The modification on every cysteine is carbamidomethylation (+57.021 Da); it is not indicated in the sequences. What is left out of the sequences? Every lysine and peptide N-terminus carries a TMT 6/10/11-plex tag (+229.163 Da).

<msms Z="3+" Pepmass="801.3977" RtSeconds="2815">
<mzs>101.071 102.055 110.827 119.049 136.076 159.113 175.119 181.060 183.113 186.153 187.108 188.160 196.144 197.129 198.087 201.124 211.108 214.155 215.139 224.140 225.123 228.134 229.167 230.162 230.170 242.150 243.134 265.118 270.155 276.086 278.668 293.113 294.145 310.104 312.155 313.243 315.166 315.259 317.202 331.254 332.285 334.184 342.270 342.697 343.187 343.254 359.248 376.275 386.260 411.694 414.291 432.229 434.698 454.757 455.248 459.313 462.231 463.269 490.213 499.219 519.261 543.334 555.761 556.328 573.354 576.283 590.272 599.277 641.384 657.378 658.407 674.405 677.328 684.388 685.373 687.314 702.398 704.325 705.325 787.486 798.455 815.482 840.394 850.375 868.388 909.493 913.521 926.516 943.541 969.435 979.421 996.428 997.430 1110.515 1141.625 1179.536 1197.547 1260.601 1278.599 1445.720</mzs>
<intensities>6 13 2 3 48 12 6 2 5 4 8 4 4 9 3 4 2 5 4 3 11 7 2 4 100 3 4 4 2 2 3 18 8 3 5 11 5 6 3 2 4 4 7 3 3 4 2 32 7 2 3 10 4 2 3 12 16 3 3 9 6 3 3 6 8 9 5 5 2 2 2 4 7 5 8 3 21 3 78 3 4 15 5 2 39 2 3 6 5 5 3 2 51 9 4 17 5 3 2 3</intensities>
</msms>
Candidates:
1. SDSGEYELSVQIENMKD (high)
Monoisotopic mass: 2401.1725 Da | Bonds covered: 9 of 16 | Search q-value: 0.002 | Protein match: Myosin-binding protein C, fast-type (Mybpc2, Q5XKE0) | Cleavage: one end was not made by the enzyme
Matched peaks: 101.071 -> imm Q; 102.055 -> imm E; 136.076 -> imm Y; 230.170 -> tag ion; 315.166 -> internal SVQ; 317.202 -> b1; 432.229 -> b2; 519.261 -> b3; 576.283 -> b4; 677.328 -> a5; 687.314 -> b5-H2O; 705.325 -> b5; 840.394 -> a6; 850.375 -> b6-H2O; 868.388 -> b6; 969.435 -> a7; 979.421 -> b7-H2O; 997.430 -> b7; 1110.515 -> b8; 1179.536 -> b9-H2O; 1197.547 -> b9; 1278.599 -> b10-H2O

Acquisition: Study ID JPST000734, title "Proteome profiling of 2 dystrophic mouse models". Taxon: Mus musculus. Conditions of this sample: strain: C57BL/6 background; material: tibialis anterior muscle; health: mixed: healthy and Duchenne muscular dystrophy models; time: 16 weeks of age; multiplexed genotypes: wild type, mdx, mdx52 (3 mice each); fraction: IEF fraction 12. The peptides result from digestion with trypsin. Spectra were recorded on Q Exactive using HCD fragmentation.